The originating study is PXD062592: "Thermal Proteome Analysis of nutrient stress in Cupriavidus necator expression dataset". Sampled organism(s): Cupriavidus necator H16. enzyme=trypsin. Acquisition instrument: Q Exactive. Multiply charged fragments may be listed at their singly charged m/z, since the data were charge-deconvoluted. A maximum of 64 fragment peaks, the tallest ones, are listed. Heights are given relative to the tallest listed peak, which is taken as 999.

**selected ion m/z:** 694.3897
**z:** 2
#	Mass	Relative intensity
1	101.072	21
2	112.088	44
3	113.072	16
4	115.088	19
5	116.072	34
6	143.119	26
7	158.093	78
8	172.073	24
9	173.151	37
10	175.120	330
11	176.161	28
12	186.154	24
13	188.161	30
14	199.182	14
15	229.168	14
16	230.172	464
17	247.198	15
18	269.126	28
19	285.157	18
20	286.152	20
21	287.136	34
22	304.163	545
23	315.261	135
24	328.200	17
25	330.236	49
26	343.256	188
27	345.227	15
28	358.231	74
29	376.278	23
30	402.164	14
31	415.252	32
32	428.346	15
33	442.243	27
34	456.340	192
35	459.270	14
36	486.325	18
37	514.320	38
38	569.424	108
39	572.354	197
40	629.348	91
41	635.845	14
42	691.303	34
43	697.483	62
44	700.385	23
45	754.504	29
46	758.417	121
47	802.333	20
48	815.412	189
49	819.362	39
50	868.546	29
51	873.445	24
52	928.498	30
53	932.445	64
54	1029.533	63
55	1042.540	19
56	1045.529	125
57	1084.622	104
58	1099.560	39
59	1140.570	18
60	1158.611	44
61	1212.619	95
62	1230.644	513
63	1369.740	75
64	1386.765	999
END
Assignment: (+229.16)-ILIQGNTDER [almost certain]
Elemental formula: C56[13C]4H103N16[15N]O20
Mass error: -1.5 ppm
Matched intensity: 46%
Bond coverage: 8 of 9
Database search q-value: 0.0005
Taxon: Cupriavidus necator
Precursor neutral mass: 1386.765 Da
Assigned peaks:
* 175.120 = y1
* 304.163 = y2
* 691.303 = y6
* 819.362 = y7
* 932.445 = y8
* 1045.529 = y9
* 343.256 = b1
* 456.340 = b2
* 569.424 = b3
* 697.483 = b4
* 754.504 = b5
* 868.546 = b6
* 1084.622 = b8
* 158.093 = y1-NH3
* 286.152 = y2-H2O
* 287.136 = y2-NH3
* 402.164 = y3-NH3
* 802.333 = y7-NH3
* 315.261 = a1
* 428.346 = a2
* 101.072 = Imm-Q
* 112.088 = Imm-R-NH3
* 230.172 = tag ion